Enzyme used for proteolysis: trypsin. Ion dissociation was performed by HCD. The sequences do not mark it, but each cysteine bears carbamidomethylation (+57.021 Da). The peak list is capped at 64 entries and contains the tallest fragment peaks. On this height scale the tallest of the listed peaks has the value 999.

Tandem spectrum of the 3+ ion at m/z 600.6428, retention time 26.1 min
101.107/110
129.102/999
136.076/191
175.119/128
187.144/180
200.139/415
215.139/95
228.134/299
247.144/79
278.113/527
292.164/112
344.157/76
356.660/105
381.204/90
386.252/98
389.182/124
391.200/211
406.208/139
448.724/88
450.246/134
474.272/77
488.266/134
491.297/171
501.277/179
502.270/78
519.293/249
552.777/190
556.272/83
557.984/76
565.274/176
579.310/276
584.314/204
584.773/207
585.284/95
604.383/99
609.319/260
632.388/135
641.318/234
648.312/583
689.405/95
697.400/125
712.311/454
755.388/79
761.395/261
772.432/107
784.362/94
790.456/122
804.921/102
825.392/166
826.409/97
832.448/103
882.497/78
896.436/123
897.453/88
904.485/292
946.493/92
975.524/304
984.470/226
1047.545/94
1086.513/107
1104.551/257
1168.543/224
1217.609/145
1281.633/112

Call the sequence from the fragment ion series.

The neutral mass of the precursor (m/z 600.6428, 3+) is 1798.907 Da.

y series, reading in from the C-terminus, initial value water plus a proton (19.018):
y1 175.119: +156.101 = R
y3 450.246: +275.127 = a gap that may be F + Q, or K + M(+15.99) (this step gives no order)
y4 565.274: +115.028 = D
y5 712.311: +147.037 = M(+15.99)
y6 825.392: +113.081 = L/I
y7 896.436: +71.044 = A
y? 1168.543: +272.107 = residues left unassigned
y? 1281.633: +113.090 = L/I
From the end of the y ladder to the whole peptide (MH+): 518.28 = residues left unassigned

b series, read from the N-terminus, beginning at a proton (1.007):
b2 292.164: +291.157 = a gap that may be K + Y (this step gives no order)
b3 406.208: +114.044 = N
b4 519.293: +113.085 = L/I
b5 632.388: +113.095 = L/I
b6 689.405: +57.017 = G
b7 790.456: +101.051 = T
b8 904.485: +114.029 = N
b9 975.524: +71.039 = A

Result: {291.157}NLLGTNALM[Oxidation]D{275.127}R, incomplete where a mass is shown. Leu and Ile weigh the same, so both are written L.

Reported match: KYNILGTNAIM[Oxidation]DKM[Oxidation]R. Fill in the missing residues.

KY weighs 291.158, for the gap of 291.157.
KM[Oxidation] weighs 275.130, for the gap of 275.127.
Calculated mass 1798.907 Da; observed 1798.907 Da.

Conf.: 0.99
Peak labels: 175.119: y1, 450.246: y3, 565.274: y4, 712.311: y5, 356.660: y5^2, 825.392: y6, 896.436: y7, 448.724: y7^2, 556.272: y9^2, 1168.543: y10, 584.773: y10^2, 1281.633: y11, 641.318: y11^2, 292.164: b2, 406.208: b3, 519.293: b4, 632.388: b5, 689.405: b6, 790.456: b7, 904.485: b8, 975.524: b9, 488.266: b9^2, 386.252: y3-64, 648.312: y5-64, 761.395: y6-64, 1104.551: y10-64, 552.777: y10-64^2, 389.182: b3-17, 501.277: b4-18, 502.270: b4-17, 772.432: b7-18, 609.319: b11-18^2, 101.107: a1, 491.297: a4, 604.383: a5, 579.310: precursor-64^3, 200.139: internal-NI-28, 228.134: internal-NI, 278.113: internal-YN, 344.157: internal-GTNA, 391.200: internal-YNI, 136.076: immonium Y